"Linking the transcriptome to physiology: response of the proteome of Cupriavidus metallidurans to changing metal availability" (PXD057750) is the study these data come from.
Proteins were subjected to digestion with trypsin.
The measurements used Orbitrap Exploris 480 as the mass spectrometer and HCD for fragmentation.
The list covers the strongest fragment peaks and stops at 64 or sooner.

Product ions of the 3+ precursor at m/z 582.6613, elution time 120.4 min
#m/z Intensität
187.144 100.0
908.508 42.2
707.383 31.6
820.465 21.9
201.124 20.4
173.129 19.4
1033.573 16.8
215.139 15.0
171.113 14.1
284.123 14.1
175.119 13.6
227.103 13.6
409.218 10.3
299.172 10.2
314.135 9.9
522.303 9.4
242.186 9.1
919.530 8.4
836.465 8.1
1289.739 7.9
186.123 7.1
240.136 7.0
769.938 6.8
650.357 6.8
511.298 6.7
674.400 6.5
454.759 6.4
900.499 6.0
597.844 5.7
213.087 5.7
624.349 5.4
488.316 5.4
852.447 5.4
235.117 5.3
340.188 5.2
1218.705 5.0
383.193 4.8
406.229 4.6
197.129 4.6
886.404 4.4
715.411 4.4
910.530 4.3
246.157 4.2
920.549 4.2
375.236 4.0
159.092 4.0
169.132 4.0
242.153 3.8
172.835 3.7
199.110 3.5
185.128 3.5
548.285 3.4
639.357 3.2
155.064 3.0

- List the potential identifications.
  1) GLQLSPEIPHWLVTR | 0.99

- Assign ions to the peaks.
  y7 (908.508), b8-H2O (820.465), b2 (171.113), y1 (175.119), b3 (299.172), int. SPE (314.135), y14-NH3++ (836.465), y8++ (511.298), y5 (674.400), y7++ (454.759), y10++ (624.349), y4 (488.316), int. PEI (340.188), y6++ (406.229), y3 (375.236), immonium W (159.092)

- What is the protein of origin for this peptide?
  ATPase regulatory factor involved in DnaA inactivation (hda, Q1LJ91), residues 181 to 195.

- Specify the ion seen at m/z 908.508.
  The ion y7 accounts for m/z 908.508: the last 7 residues (PHWLVTR), charge 1+.

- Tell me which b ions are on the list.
  b2 and b3.

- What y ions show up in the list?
  y1, y3, y4, y5, y6, y7, y8 and y10.